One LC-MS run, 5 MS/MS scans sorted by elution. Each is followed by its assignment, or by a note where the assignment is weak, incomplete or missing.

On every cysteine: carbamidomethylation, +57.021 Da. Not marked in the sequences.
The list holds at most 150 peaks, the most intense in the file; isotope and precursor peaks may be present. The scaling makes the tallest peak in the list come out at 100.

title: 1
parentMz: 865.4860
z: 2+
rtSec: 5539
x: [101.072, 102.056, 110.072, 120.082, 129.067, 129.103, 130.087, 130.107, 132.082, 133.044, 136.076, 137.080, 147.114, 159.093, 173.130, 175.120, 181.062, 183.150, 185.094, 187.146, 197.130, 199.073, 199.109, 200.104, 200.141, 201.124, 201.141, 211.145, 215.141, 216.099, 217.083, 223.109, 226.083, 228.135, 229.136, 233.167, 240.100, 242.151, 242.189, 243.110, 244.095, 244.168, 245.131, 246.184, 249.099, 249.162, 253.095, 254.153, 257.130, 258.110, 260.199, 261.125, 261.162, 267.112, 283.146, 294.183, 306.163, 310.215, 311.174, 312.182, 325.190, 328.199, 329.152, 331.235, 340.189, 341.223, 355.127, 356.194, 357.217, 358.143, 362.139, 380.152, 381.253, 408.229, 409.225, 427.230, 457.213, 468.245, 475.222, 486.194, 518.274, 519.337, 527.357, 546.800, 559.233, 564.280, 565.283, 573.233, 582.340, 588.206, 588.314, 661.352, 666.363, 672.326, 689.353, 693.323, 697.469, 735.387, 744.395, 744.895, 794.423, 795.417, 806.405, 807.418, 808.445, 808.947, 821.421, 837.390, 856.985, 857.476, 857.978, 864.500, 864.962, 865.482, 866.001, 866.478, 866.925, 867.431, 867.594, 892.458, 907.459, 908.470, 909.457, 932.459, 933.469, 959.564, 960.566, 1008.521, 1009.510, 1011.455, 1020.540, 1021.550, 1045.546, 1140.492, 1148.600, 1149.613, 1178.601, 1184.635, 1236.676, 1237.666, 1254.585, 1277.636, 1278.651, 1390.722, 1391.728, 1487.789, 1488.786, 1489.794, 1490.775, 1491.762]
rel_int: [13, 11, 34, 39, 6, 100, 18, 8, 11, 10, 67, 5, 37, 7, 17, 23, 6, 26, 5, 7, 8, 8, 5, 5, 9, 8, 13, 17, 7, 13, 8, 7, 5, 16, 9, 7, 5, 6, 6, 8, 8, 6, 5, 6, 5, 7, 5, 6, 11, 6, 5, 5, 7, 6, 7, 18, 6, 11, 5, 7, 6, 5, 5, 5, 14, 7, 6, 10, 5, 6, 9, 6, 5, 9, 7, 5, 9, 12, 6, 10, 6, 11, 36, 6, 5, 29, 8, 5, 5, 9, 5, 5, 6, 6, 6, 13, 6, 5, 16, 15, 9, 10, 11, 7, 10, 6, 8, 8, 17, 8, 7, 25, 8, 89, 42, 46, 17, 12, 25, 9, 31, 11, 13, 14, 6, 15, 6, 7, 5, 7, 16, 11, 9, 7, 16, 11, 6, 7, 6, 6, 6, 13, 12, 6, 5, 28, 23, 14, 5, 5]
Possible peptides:
  QAELTRPVQSVLNFK [0.55]
Peak labels: a1 at 101.072, immonium E at 102.056, immonium F at 120.082, y1-H2O at 129.103, y1-NH3 at 130.087, y1-H2O iso1 at 130.107, y1 at 147.114, b2 at 200.104, y2 at 294.183, b3 at 329.152, y3 at 408.229, y7-H2O++ at 409.225, b10-H2O++ at 546.800, precursor-NH3++ at 856.985, precursor++ at 865.482

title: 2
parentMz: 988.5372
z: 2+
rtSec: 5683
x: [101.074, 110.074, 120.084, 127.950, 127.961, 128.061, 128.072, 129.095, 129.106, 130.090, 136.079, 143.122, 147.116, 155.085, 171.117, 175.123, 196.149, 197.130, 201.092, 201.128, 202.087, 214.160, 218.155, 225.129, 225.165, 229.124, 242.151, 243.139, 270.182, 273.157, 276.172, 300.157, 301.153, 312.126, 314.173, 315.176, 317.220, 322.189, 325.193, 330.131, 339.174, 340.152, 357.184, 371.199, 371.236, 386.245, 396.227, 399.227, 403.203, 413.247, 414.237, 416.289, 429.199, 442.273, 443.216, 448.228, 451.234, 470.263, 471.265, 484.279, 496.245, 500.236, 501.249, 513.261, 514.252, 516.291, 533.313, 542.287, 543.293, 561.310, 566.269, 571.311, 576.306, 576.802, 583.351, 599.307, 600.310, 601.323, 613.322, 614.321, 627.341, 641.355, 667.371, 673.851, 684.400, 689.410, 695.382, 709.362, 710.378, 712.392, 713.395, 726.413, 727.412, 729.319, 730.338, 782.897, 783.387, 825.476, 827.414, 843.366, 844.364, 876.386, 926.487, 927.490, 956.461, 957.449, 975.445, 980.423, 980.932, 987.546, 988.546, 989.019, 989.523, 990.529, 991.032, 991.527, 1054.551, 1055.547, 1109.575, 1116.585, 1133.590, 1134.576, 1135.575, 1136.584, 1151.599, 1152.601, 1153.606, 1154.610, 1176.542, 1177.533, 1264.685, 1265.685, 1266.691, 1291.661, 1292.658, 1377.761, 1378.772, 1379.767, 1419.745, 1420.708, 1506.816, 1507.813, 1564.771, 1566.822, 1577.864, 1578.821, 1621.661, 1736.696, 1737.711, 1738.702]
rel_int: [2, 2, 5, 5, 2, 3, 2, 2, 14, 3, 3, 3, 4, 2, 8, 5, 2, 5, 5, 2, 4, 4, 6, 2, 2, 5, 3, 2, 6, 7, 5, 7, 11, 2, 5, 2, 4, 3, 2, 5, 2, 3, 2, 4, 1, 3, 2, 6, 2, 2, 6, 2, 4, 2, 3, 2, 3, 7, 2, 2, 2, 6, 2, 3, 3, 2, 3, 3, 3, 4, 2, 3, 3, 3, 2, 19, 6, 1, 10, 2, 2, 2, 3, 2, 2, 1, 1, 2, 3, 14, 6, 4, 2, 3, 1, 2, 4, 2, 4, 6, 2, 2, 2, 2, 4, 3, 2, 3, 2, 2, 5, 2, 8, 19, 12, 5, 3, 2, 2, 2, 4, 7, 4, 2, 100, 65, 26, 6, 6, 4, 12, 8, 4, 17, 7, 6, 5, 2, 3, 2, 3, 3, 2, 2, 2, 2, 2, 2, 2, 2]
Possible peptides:
  AVVEAELIPGAVSNISHNR [0.99]
Theoretical neutral mass: 1975.0487 Da
Peak labels: immonium H at 110.074, a2 at 143.122, b2 at 171.117, y1 at 175.123, b3 at 270.182, internal VEA at 300.157, internal VSN at 301.153, internal AEL at 314.173, internal AEL iso1 at 315.176, internal EAE at 330.131, b4 at 399.227, internal VSNI at 414.237, internal VEAE at 429.199, internal EAEL at 443.216, b5 at 470.263, b5 iso1 at 471.265, y4 at 513.261, a6 at 571.311, y11++ at 576.306, y11++ iso1 at 576.802, b6 at 599.307, b6 iso1 at 600.310, a7 at 684.400, b7 at 712.392, b7 iso1 at 713.395, b8 at 825.476, y7 at 827.414, y8 at 926.487, y8 iso1 at 927.490, y10 at 1054.551, y10 iso1 at 1055.547, y11-H2O at 1133.590, y11-NH3 at 1134.576, y11-NH3 iso1 at 1135.575, y11-NH3 iso2 at 1136.584, y11 at 1151.599, y11 iso1 at 1152.601, y11 iso2 at 1153.606, y11 iso3 at 1154.610, y12 at 1264.685, y12 iso1 at 1265.685, y12 iso2 at 1266.691, y13 at 1377.761, y13 iso1 at 1378.772, y13 iso2 at 1379.767, y14 at 1506.816, y14 iso1 at 1507.813, y15 at 1577.864

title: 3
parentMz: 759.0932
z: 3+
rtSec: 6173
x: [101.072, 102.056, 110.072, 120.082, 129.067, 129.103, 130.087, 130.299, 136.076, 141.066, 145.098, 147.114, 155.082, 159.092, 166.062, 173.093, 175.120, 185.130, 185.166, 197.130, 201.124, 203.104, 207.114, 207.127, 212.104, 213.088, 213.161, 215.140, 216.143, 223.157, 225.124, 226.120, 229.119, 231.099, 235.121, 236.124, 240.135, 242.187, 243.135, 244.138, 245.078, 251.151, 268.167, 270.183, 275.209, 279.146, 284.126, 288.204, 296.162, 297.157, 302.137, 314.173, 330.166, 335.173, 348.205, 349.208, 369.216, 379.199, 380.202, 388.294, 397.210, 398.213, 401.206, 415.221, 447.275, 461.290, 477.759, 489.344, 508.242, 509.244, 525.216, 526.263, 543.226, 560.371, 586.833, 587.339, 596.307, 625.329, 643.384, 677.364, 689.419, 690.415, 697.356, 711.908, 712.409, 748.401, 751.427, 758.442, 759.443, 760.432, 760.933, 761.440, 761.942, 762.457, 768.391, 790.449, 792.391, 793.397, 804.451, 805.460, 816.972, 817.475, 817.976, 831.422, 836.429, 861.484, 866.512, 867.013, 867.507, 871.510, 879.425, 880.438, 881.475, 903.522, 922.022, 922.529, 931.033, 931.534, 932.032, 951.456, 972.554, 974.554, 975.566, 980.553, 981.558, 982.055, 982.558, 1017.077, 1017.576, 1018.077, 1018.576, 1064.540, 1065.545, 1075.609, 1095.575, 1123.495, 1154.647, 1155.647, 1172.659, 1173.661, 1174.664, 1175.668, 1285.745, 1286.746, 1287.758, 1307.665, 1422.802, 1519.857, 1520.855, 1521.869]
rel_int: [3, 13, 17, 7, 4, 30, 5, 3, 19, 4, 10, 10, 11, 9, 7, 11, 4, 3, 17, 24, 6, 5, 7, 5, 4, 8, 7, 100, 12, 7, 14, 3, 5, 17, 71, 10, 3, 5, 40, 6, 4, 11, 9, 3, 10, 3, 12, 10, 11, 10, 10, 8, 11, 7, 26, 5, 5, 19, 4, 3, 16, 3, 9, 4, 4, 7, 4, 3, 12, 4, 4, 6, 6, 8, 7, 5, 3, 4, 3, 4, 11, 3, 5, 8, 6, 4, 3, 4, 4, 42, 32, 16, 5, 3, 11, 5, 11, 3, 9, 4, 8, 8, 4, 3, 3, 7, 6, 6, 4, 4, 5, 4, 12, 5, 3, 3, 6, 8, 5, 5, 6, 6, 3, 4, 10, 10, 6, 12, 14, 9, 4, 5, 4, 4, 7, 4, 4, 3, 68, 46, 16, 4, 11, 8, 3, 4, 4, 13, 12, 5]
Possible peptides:
  ELATEVLPHLPTAVDEATLKK [0.99]
Theoretical neutral mass: 2274.2471 Da
Peak labels: a1 at 102.056, immonium H at 110.072, y1-H2O at 129.103, y1-NH3 at 130.087, internal AT-CO at 145.098, y1 at 147.114, internal AT-H2O at 155.082, internal AT at 173.093, internal LA at 185.130, internal VL-CO at 185.166, internal EV-CO at 201.124, internal TE-CO at 203.104, internal PH-CO at 207.127, internal TE-H2O at 213.088, internal VL at 213.161, a2 at 215.140, a2 iso1 at 216.143, internal HL-CO at 223.157, b2-H2O at 225.124, internal EV at 229.119, internal TE at 231.099, internal PH at 235.121, internal PH iso1 at 236.124, internal LK at 242.187, b2 at 243.135, b2 iso1 at 244.138, internal DE at 245.078, internal HL at 251.151, y2 at 275.209, internal ATE-H2O at 284.126, b3-H2O at 296.162, internal ATE at 302.137, b3 at 314.173, internal TEV at 330.166, internal LPH at 348.205, internal LPH iso1 at 349.208, internal PTAV at 369.216, y3 at 388.294, b4-H2O at 397.210, b4-H2O iso1 at 398.213, internal ATEV at 401.206, b4 at 415.221, internal VLPH at 447.275, internal LPHL at 461.290, y4 at 489.344, y5 at 560.371, y11++ at 586.833, y11++ iso1 at 587.339, b6-H2O at 625.329, y12++ at 643.384, y6 at 689.419, y13++ at 711.908, y13++ iso1 at 712.409, y14-H2O++ at 751.427, y7 at 804.451, y7 iso1 at 805.460, y15++ at 816.972, y15++ iso1 at 817.475, y15++ iso2 at 817.976, y16++ at 866.512, y16++ iso1 at 867.013, y16++ iso2 at 867.507, y8 at 903.522, y17-H2O++ at 922.022, y17-H2O++ iso1 at 922.529, y17++ at 931.033, y17++ iso1 at 931.534, y17++ iso2 at 932.032, y18-H2O++ at 972.554, y9 at 974.554, y18++ at 981.558, y18++ iso1 at 982.055, y18++ iso2 at 982.558, y19++ at 1017.077, y19++ iso1 at 1017.576, y19++ iso2 at 1018.077, y19++ iso3 at 1018.576, y10 at 1075.609, y11-H2O at 1154.647, y11-H2O iso1 at 1155.647, y11 at 1172.659, y11 iso1 at 1173.661, y11 iso2 at 1174.664, y11 iso3 at 1175.668, y12 at 1285.745, y12 iso1 at 1286.746, y12 iso2 at 1287.758, y13 at 1422.802, y14 at 1519.857, y14 iso1 at 1520.855, y14 iso2 at 1521.869

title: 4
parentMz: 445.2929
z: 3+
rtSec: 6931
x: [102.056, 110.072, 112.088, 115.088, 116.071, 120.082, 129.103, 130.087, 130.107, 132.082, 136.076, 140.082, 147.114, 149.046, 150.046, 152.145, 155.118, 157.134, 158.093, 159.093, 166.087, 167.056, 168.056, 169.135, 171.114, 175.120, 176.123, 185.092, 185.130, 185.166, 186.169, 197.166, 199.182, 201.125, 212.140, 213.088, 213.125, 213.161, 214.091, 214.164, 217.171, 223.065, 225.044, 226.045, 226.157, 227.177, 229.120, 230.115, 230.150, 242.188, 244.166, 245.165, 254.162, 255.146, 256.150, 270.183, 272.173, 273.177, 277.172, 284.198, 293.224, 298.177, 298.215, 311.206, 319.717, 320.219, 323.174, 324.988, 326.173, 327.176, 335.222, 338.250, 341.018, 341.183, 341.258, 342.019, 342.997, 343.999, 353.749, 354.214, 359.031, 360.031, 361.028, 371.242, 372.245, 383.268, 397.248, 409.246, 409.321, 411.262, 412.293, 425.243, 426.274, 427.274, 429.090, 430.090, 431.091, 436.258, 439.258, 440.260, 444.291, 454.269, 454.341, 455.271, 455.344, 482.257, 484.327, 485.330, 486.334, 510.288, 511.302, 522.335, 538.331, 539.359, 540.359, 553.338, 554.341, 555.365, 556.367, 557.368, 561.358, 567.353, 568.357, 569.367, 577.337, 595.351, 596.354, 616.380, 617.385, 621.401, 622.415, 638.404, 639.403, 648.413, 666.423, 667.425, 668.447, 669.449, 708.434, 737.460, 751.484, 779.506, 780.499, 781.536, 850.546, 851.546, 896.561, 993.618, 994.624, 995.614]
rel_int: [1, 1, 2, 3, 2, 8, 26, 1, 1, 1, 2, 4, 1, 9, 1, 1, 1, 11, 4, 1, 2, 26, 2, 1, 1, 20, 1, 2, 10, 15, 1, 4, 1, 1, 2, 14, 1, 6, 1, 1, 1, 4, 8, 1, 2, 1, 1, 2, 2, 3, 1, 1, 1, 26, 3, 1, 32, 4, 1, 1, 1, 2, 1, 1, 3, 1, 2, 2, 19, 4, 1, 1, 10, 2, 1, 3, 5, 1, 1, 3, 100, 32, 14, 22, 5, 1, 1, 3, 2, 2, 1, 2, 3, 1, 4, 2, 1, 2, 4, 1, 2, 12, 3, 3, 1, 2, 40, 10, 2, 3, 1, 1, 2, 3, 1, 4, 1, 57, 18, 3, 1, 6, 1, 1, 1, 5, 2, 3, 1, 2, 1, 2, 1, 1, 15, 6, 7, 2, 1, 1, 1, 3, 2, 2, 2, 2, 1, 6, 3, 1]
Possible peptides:
  VLKPDLLALVPR [0.99]
Theoretical neutral mass: 1332.8493 Da
Peak labels: immonium R-NH3 at 112.088, y1-NH3 at 158.093, y1 at 175.120, y1 iso1 at 176.123, a2 at 185.166, a2 iso1 at 186.169, b2 at 213.161, b2 iso1 at 214.164, y2-H2O at 254.162, y2-NH3 at 255.146, y2-NH3 iso1 at 256.150, y2 at 272.173, y2 iso1 at 273.177, b5++ at 277.172, internal ALV at 284.198, internal LLA at 298.215, internal PDL at 326.173, internal PDL iso1 at 327.176, internal KPD at 341.183, b3 at 341.258, y3-NH3 at 354.214, y3 at 371.242, y3 iso1 at 372.245, internal PDLL at 439.258, internal PDLL iso1 at 440.260, internal LKPD at 454.269, internal LKPD iso1 at 455.271, y4 at 484.327, y4 iso1 at 485.330, y4 iso2 at 486.334, b5 at 553.338, b5 iso1 at 554.341, y5 at 555.365, y5 iso1 at 556.367, y5 iso2 at 557.368, y10++ at 561.358, b6-H2O at 648.413, b6 at 666.423, b6 iso1 at 667.425, y6 at 668.447, y6 iso1 at 669.449, b7 at 779.506, y7 at 781.536, b8 at 850.546, b8 iso1 at 851.546, y8 at 896.561, y9 at 993.618, y9 iso1 at 994.624

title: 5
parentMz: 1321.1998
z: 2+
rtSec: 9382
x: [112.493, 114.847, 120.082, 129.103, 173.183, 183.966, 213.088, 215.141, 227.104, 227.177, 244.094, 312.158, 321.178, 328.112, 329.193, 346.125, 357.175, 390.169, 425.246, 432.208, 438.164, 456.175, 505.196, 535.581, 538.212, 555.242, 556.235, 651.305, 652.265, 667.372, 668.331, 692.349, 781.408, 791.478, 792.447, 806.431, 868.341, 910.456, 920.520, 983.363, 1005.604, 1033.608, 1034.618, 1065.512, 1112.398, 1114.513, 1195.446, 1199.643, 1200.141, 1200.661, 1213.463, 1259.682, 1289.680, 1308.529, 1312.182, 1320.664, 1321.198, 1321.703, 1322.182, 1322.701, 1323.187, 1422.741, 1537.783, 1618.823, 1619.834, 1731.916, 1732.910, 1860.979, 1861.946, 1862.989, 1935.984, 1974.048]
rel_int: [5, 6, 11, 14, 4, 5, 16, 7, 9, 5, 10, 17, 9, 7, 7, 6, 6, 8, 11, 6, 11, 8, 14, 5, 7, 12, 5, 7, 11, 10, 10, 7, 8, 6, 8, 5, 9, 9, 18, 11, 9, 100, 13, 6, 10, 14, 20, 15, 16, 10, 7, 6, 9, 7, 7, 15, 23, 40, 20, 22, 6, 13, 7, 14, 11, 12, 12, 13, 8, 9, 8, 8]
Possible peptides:
  ENPDVLIEISEIKDQLLLEESSK [0.90]
Theoretical neutral mass: 2640.3746 Da
Peak labels: y1-H2O at 129.103, b2 at 244.094, internal PDV at 312.158, y3 at 321.178, internal EES-H2O at 328.112, internal EES at 346.125, internal DQL at 357.175, y4-H2O at 432.208, b4-H2O at 438.164, b4 at 456.175, b5-NH3 at 538.212, b5 at 555.242, b6-NH3 at 651.305, b6 at 668.331, y6 at 692.349, b7 at 781.408, b8 at 910.456, y21++ at 1199.643, y21++ iso1 at 1200.141, y11 at 1289.680, precursor-H2O++ at 1312.182, precursor++ at 1321.198, precursor++ iso1 at 1321.703, y14 at 1618.823, y14 iso1 at 1619.834, y15 at 1731.916, y15 iso1 at 1732.910, y16 at 1860.979, y17 at 1974.048

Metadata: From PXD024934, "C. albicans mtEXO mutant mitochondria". Sample from Candida albicans. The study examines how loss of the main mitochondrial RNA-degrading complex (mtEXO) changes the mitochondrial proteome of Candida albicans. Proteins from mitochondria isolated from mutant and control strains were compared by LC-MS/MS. Digested with trypsin. The measurements used LTQ Orbitrap Elite as the mass spectrometer and HCD for fragmentation.